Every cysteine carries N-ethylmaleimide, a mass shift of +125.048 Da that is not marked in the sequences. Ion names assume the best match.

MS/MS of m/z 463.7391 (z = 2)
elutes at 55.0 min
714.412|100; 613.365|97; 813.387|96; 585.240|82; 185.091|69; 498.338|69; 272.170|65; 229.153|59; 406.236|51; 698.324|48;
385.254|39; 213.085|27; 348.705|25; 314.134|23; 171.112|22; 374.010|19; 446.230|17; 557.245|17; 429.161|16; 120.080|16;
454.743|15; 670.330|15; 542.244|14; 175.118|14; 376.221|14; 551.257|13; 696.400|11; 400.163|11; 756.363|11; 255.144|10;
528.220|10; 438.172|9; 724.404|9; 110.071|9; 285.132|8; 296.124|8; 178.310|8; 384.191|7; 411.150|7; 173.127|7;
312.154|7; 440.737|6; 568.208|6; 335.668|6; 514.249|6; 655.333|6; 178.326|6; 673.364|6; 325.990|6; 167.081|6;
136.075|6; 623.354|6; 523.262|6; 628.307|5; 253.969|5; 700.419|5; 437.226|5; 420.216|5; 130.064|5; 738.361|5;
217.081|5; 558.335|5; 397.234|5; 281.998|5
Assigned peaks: 229.153 y(2); 376.221 y(3); 628.307 y(5); 756.363 y(6); 813.387 y(7); 171.112 b(2); 551.257 b(5); 698.324 b(6); 738.361 y(6)-H2O; 523.262 a(5); 670.330 a(6); 400.163 internal DHF; 438.172 internal GQDH; 528.220 internal QDHF; 110.071 Imm-H; 120.080 Imm-F
Peptide: IGQDHFPL (prob. 0.98)
Formula: C43H63N11O12
Calculated mass: 925.4658 Da
Error: -2.3 ppm
Intensity explained: 27%
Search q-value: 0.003
Order not fixed by the main ion series: D4-H5, P7-L8

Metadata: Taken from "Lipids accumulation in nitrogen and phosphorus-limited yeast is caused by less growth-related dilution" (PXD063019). Species in the dataset: Yarrowia lipolytica and Rhodotorula toruloides. Recorded for this sample: strain: IFO0880; material: cells; method: label-free data-dependent acquisition, Orbitrap Fusion Lumos. Cleaved with trypsin. Ion dissociation was performed by HCD.